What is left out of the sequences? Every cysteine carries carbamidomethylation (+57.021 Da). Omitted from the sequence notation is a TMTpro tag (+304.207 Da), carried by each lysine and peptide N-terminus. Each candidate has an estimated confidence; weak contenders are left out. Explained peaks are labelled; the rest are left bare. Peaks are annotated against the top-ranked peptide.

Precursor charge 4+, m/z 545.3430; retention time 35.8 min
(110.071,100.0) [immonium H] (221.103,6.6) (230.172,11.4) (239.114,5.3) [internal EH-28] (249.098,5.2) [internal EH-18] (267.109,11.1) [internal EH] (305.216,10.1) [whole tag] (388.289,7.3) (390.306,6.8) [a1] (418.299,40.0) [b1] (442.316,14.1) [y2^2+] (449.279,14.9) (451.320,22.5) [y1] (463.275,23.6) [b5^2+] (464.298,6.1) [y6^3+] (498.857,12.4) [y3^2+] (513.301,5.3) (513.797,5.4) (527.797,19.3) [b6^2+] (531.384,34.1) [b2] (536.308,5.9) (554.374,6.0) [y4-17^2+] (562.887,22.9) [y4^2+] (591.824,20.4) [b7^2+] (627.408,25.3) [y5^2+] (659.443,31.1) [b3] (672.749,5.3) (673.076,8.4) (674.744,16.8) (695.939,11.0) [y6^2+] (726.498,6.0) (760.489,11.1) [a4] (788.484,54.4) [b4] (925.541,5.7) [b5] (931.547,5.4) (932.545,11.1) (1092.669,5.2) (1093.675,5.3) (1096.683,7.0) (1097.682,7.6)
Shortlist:
1. ILQEHEQIKK (firm, 99%)
Molecular formula: C80[13C]21H171N19[15N]6O26
Theoretical neutral mass: 2177.3354 Da
Precursor error: +3.4 ppm
Bonds covered: 9 of 9
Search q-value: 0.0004
Protein: Eukaryotic translation initiation factor 3 subunit A (EIF3A, Q14152)
Protein's organism: Homo sapiens
Order not fixed by the main ion series: none

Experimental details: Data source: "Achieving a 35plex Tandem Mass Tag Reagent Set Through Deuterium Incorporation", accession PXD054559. The sample under study is from Homo sapiens. The sample: material: cells. The digesting enzyme was trypsin. Note that fragmentation was by HCD.